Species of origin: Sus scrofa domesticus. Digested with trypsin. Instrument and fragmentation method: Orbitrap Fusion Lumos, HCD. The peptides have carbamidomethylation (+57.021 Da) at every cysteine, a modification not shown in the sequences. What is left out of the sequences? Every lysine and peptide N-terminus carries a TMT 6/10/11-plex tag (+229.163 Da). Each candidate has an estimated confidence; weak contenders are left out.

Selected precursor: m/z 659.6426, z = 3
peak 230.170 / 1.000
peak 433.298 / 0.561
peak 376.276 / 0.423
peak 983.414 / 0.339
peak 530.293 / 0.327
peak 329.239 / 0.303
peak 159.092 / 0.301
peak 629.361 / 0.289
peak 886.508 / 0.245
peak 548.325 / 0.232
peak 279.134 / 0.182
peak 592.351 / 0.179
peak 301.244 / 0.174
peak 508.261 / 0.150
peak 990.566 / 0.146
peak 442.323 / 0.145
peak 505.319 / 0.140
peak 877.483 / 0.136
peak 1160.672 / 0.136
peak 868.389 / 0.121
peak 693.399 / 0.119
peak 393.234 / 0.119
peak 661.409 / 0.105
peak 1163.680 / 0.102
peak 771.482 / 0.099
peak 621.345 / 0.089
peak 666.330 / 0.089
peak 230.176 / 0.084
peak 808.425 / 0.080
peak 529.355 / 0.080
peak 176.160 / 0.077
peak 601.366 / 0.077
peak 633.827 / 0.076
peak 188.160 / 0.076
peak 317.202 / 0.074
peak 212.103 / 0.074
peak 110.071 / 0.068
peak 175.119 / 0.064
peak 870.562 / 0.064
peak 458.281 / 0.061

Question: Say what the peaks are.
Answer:
- y1, 376.28
- y2, 505.32
- y3, 592.35
- y4, 693.40
- y5, 808.43
- b1, 393.23
- b2, 508.26
- b4, 666.33
- b6, 868.39
- b7, 983.41
- imm. W, 159.09
- tag ion, 230.17

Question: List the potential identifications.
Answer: YDTGSDDWDTSEK
ID confidence: 99%

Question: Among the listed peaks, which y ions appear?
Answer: y1, y2, y3, y4 and y5.

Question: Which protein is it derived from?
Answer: phosphoinositide 5-phosphatase (A0A4X1VWJ4), residues 467 to 479 (shared; other genes: 7).

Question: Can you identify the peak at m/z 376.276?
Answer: That peak, m/z 376.276, is y1: the last residue (K), charge 1+.

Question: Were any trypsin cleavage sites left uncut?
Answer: The peptide contains none.